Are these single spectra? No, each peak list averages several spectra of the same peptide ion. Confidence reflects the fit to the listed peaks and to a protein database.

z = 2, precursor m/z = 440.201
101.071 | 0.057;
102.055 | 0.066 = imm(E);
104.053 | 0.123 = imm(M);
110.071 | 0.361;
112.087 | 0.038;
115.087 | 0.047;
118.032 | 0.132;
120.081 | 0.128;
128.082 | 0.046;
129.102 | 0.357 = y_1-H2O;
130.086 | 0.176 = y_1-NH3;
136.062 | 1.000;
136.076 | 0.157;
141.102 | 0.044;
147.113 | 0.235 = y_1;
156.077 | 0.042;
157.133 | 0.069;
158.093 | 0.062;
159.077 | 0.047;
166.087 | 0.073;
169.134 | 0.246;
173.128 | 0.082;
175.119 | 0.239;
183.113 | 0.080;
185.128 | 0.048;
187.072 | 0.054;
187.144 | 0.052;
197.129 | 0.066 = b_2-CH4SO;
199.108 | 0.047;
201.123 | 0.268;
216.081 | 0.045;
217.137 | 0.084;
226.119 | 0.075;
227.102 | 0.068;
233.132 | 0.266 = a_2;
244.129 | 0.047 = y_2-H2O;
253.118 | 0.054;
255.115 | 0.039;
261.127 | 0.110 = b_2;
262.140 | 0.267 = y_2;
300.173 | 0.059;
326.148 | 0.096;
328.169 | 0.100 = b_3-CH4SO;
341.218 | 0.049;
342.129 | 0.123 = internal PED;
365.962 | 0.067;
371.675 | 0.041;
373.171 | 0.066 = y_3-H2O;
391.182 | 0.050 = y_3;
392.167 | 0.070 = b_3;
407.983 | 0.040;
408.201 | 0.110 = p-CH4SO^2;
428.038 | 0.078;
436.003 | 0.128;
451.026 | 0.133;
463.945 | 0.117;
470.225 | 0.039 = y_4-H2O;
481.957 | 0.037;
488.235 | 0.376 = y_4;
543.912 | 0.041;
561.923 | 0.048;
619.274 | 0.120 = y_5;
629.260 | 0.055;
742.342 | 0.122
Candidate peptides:
1. M(ox)LMPEDK (confidence 98%)
Molecular formula: C36H62N8O13S2 | Monoisotopic mass: 878.3878 Da | Matched intensity: 36% | Cleavages seen: 5 of 6 | Protein match: RNA polymerase sigma factor RpoD (rpoD, P00579)

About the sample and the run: The sample was taken from Escherichia coli. How were the ions fragmented? By HCD.